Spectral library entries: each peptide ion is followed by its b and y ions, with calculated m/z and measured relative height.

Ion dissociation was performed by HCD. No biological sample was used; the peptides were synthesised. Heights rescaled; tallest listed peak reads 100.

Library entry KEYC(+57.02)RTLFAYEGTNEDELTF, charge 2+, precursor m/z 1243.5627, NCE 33
- 166.086[18] y1
- 267.134[48] y2
- 581.239[8] b4
- 666.824[23] b10(2+)
- 731.345[21] b11(2+)
- 737.340[25] b5
- 759.856[14] b12(2+)
- 810.380[23] b13(2+)
- 838.388[19] b6
- 867.373[32] y7
- 931.923[32] b15(2+)
- 951.472[45] b7
- 989.436[100] b16(2+)
- 1053.957[77] b17(2+)
- 1098.540[71] b8
- 1110.499[29] b18(2+)
- 1161.023[12] b19(2+)
- 1169.577[70] b9
- 1332.641[37] b10
- 1461.683[31] b11

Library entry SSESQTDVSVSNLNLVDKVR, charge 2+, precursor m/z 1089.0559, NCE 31
- 175.071[8] b2
- 175.119[23] y1
- 274.187[13] y2
- 304.114[16] b3
- 391.146[14] b4
- 402.282[54] y3
- 517.309[32] y4
- 519.205[16] b5
- 616.378[21] y5
- 620.252[12] b6
- 672.386[4] y12(2+)
- 721.920[8] y13(2+)
- 729.462[14] y6
- 735.279[27] b7
- 779.433[4] y14(2+)
- 829.957[11] y15(2+)
- 834.348[19] b8
- 843.505[28] y7
- 893.987[8] y16(2+)
- 921.380[8] b9
- 937.503[18] y17(2+)
- 956.589[18] y8
- 1002.024[7] y18(2+)
- 1045.540[4] y19(2+)
- 1070.632[25] y9
- 1157.664[94] y10
- 1256.732[35] y11
- 1343.764[100] y12
- 1442.833[29] y13
- 1557.859[18] y14
- 1658.907[12] y15

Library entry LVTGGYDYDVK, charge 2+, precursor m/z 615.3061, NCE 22
- 147.113[4] y1
- 213.160[88] b2
- 246.181[11] y2
- 314.207[14] b3
- 361.208[2] y3
- 371.229[2] b4
- 428.250[1] b5
- 509.230[52] y9(2+)
- 524.271[4] y4
- 558.764[5] y10(2+)
- 639.298[4] y5
- 802.362[4] y6
- 859.383[9] y7
- 916.405[21] y8
- 984.431[2] b9
- 1017.452[100] y9
- 1116.521[3] y10

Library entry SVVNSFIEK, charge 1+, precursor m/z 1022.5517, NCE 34
- 147.113[29] y1
- 187.108[78] b2
- 276.155[65] y2
- 286.176[56] b3
- 389.239[100] y3
- 400.219[43] b4
- 487.251[84] b5
- 536.308[89] y4
- 623.340[99] y5
- 634.320[40] b6
- 737.383[91] y6
- 747.404[21] b7
- 836.451[64] y7
- 876.446[8] b8
- 935.520[5] y8

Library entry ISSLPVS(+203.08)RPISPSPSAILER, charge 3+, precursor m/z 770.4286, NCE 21
- 201.123[2] b2
- 288.155[8] b3
- 401.239[24] b4
- 485.272[2] y9(2+)
- 627.359[1] b10(2+)
- 856.963[2] y14(2+)
- 955.023[100] y16(2+)
- 969.536[1] y9
- 1055.081[2] y18(2+)
- 1098.597[1] y19(2+)

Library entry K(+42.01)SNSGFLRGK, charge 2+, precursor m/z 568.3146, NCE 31
- 147.113[17] y1
- 204.134[12] y2
- 258.145[45] b2
- 360.235[17] y3
- 372.188[16] b3
- 439.746[7] y8(2+)
- 459.220[12] b4
- 473.319[14] y4
- 483.262[12] y9(2+)
- 495.262[2] b9(2+)
- 620.388[16] y5
- 677.409[60] y6
- 764.441[71] y7
- 878.484[100] y8
- 932.495[10] b8
- 965.516[98] y9
- 989.516[4] b9

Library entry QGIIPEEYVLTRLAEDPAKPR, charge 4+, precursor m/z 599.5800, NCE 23
- 284.682[8] y5(2+)
- 299.171[6] b3
- 342.195[3] y6(2+)
- 412.255[3] b4
- 662.021[100] y17(3+)
- 683.894[2] y12(2+)
- 699.716[16] y18(3+)
- 700.383[6] b12(2+)
- 733.428[2] y13(2+)
- 737.411[2] y19(3+)
- 756.418[2] y20(3+)

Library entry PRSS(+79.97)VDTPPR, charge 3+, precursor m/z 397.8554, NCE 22
- 175.119[7] y1
- 185.116[30] y3(2+)
- 235.640[13] y4(2+)
- 254.161[5] b2
- 254.599[3] b4(2+)
- 272.172[18] y2
- 341.193[2] b3
- 361.647[40] b6(2+)
- 369.224[100] y3
- 412.171[11] b7(2+)
- 460.697[1] b8(2+)
- 470.272[39] y4
- 508.192[3] b4
- 547.753[2] y9(2+)
- 585.299[16] y5
- 607.260[2] b5
- 722.287[15] b6
- 823.335[3] b7

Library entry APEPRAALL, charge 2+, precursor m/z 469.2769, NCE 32
- 132.102[13] y1
- 169.097[12] b2
- 245.186[4] y2
- 298.140[4] b3
- 311.669[7] b6(2+)
- 347.188[4] b7(2+)
- 433.758[24] y8(2+)
- 543.361[1] y5
- 551.294[1] b5
- 622.331[8] b6
- 640.414[100] y6
- 693.368[15] b7
- 769.457[28] y7
- 806.452[12] b8
- 866.509[11] y8

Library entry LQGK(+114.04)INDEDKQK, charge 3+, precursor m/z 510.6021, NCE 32
- 147.113[14] y1
- 242.150[32] b2
- 259.650[3] y4(2+)
- 275.171[14] y2
- 381.685[6] y6(2+)
- 403.266[18] y3
- 438.707[8] y7(2+)
- 495.249[5] y8(2+)
- 518.293[17] y4
- 541.309[12] b4
- 616.318[33] y9(2+)
- 644.828[100] y10(2+)
- 647.336[26] y5
- 654.393[5] b5
- 692.347[9] b11(2+)
- 708.857[14] y11(2+)
- 762.363[25] y6
- 876.406[48] y7
- 989.490[38] y8

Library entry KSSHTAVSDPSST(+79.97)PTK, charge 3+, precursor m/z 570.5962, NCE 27
- 147.113[4] y1
- 271.140[10] b5(2+)
- 306.659[32] b6(2+)
- 345.213[14] y3
- 356.193[46] b7(2+)
- 399.176[94] y7(2+)
- 399.709[14] b8(2+)
- 440.225[7] b4
- 456.689[8] y8(2+)
- 457.222[95] b9(2+)
- 541.273[5] b5
- 549.265[4] b11(2+)
- 612.310[21] b6
- 613.259[3] y5
- 711.378[17] b7
- 782.338[5] b15(2+)
- 791.343[6] y15(2+)
- 797.344[100] y7
- 912.371[21] y8
- 913.437[37] b9
- 999.403[44] y9
- 1098.471[12] y10
- 1169.509[4] y11

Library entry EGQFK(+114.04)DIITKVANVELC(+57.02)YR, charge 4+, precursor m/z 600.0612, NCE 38
- 175.119[19] y1
- 187.071[2] b2
- 249.610[2] y3(2+)
- 306.152[3] y4(2+)
- 315.130[9] b3
- 338.182[20] y2
- 462.198[2] b4
- 498.213[56] y3
- 520.279[2] b13(3+)
- 611.297[100] y4
- 626.329[5] y10(2+)
- 676.853[5] y11(2+)
- 704.336[3] b5
- 722.893[2] b12(2+)
- 740.340[48] y5
- 779.915[3] b13(2+)
- 819.363[5] b6
- 839.408[9] y6
- 932.447[7] b7
- 953.451[10] y7
- 1024.488[28] y8
- 1045.531[3] b8
- 1123.556[18] y9
- 1146.579[3] b9
- 1251.651[3] y10

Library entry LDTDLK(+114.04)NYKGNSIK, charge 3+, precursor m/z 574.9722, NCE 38
- 147.113[100] y1
- 229.118[59] b2
- 260.197[24] y2
- 445.193[14] b4
- 461.272[16] y4
- 518.293[72] y5
- 583.320[29] y9(2+)
- 639.862[41] y10(2+)
- 646.388[48] y6
- 697.375[13] y11(2+)
- 805.413[13] y13(2+)
- 809.452[48] y7
- 923.495[98] y8
- 1165.632[38] y9